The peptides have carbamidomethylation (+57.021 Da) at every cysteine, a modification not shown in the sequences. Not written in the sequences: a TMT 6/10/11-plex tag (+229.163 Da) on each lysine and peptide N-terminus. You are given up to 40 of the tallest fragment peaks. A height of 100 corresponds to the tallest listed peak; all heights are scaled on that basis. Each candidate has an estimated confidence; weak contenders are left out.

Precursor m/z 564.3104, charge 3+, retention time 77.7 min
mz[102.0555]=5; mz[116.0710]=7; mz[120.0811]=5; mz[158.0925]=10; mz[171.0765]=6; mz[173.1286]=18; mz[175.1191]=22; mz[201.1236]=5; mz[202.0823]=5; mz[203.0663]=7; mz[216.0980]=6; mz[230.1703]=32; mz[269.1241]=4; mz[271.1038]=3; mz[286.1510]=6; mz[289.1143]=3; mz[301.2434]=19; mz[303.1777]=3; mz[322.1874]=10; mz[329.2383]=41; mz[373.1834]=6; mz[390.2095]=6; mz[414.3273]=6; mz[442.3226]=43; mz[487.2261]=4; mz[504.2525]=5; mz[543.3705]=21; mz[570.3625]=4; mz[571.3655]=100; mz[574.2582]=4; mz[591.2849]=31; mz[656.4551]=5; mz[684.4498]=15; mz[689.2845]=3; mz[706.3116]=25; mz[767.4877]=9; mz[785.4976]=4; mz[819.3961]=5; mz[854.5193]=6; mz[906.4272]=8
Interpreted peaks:
102.0555 imm(E)
158.0925 y1-NH3
173.1286 internal SL-CO
175.1191 y1
201.1236 internal SL
202.0823 internal SN
203.0663 internal DS
216.0980 internal SQ
230.1703 cleaved tag
271.1038 internal SNS-H2O
286.1510 y2-NH3
289.1143 internal SNS
301.2434 a1
303.1777 y2
329.2383 b1
373.1834 y3-NH3
390.2095 y3
414.3273 a2
442.3226 b2
487.2261 y4-NH3
504.2525 y4
543.3705 a3
571.3655 b3
574.2582 y5-NH3
591.2849 y5
656.4551 a4
684.4498 b4
689.2845 y6-NH3
706.3116 y6
767.4877 b5-H2O
785.4976 b5
819.3961 y7
854.5193 b6-H2O
906.4272 y8
Putative peptide: VLEITSLDSNSQR
Confidence in the match: 99%
Modified residues: only the fixed ones
Elemental formula: C68[13C]4H124N19[15N]O26
Calculated monoisotopic mass: 1689.9100 Da
Precursor mass error: -0.4 ppm
Bond coverage: 12 of 12
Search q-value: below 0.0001
Observed mass: 1689.909 Da
Residues whose order the peaks leave open: none

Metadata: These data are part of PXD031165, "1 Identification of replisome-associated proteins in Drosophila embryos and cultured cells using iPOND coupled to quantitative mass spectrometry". Sample: Drosophila melanogaster. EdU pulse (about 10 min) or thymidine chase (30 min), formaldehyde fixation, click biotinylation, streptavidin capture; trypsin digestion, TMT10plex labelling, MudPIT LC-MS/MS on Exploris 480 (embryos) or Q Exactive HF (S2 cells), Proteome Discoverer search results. Sample conditions: material: whole embryos; time: 3-5 h after egg laying (post-MZT); extract: iPOND streptavidin pull-down of EdU-labelled nascent chromatin; multiplexed conditions: EdU pulse and thymidine chase replicates. Proteolytic enzyme: trypsin. The fragments were produced by HCD.